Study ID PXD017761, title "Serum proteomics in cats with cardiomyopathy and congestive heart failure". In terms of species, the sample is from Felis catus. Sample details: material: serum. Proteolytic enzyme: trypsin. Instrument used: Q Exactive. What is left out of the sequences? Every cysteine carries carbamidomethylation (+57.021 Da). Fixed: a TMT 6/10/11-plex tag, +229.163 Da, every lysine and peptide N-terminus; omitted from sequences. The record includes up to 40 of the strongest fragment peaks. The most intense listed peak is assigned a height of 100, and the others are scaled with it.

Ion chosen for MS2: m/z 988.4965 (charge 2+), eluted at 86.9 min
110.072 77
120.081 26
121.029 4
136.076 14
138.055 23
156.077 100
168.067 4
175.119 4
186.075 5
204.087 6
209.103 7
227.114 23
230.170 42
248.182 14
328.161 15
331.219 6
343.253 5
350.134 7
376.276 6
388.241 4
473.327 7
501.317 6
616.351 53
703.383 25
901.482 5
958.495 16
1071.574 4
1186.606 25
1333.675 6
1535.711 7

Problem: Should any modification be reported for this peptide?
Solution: No reportable modification.

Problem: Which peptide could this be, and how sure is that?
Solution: TGLDSPTGIDFSDITAH
Confidence in the match: 0.99
Not ruled out: n/a

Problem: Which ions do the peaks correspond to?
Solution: y(1) at 156.077 | immonium H at 110.072 | b(4) at 616.351 | intact tag at 230.170 | immonium F at 120.081 | b(10) at 1186.606 | b(5) at 703.383 | y(2) at 227.114 | b(8) at 958.495 | y(3) at 328.161 | a(3) at 473.327 | y(2)-H2O at 209.103 | int. DFS at 350.134 | b(1) at 331.219 | b(3) at 501.317 | b(11) at 1333.675 | b(7) at 901.482 | b(9) at 1071.574 | b(2) at 388.241

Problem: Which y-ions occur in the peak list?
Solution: y1, y2 and y3.

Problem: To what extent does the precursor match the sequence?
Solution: Calc. m/z 988.4941, error +2.4 ppm.

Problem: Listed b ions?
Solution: b1, b2, b3, b4, b5, b7, b8, b9, b10 and b11.